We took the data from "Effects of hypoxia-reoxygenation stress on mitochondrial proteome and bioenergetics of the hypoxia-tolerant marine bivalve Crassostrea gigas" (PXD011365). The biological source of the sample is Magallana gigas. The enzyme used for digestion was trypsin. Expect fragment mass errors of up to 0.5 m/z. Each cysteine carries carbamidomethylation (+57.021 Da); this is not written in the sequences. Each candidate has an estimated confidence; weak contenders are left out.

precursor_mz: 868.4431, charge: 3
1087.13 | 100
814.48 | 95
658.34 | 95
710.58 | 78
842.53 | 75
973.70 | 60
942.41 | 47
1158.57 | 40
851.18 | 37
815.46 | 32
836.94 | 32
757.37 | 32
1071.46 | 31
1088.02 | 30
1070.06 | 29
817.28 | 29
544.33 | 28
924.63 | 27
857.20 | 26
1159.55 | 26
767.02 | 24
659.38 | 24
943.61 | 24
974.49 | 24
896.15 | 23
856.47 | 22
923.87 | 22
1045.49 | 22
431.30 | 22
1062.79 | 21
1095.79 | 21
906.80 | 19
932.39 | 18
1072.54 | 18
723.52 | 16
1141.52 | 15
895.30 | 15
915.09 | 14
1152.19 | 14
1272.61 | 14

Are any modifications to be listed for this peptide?
No, none.

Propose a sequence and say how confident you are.
NGEINFQELINFIEGAGVNLQQR (secure, 99%)

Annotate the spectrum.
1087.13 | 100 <b20 2+>
814.48 | 95 <y7>
658.34 | 95 <y5>
710.58 | 78 <b12 2+>
842.53 | 75 <unassigned>
973.70 | 60 <b18 2+>
942.41 | 47 <y9>
1158.57 | 40 <b10>
851.18 | 37 <b15-H2O 2+>
815.46 | 32 <y7 isotope>
836.94 | 32 <y15 2+>
757.37 | 32 <y6>
1071.46 | 31 <y10>
1088.02 | 30 <unassigned>
1070.06 | 29 <unassigned>
817.28 | 29 <unassigned>
544.33 | 28 <y4>
924.63 | 27 <unassigned>
857.20 | 26 <unassigned>
1159.55 | 26 <b10 isotope>
767.02 | 24 <b13 2+>
659.38 | 24 <y5 isotope>
943.61 | 24 <unassigned>
974.49 | 24 <unassigned>
896.15 | 23 <unassigned>
856.47 | 22 <unassigned>
923.87 | 22 <b17 2+>
1045.49 | 22 <b9>
431.30 | 22 <y3>
1062.79 | 21 <unassigned>
1095.79 | 21 <y19 2+>
906.80 | 19 <unassigned>
932.39 | 18 <b8>
1072.54 | 18 <y10 isotope>
723.52 | 16 <y13 2+>
1141.52 | 15 <b10-NH3>
895.30 | 15 <b16 2+>
915.09 | 14 <b17-H2O 2+>
1152.19 | 14 <y20 2+>
1272.61 | 14 <b11>

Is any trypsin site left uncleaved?
Zero.

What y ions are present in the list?
y3, y4, y5, y6, y7, y9, y10, y13, y15, y19 and y20.

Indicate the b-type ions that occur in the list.
b8, b9, b10, b11, b12, b13, b16, b17, b18 and b20.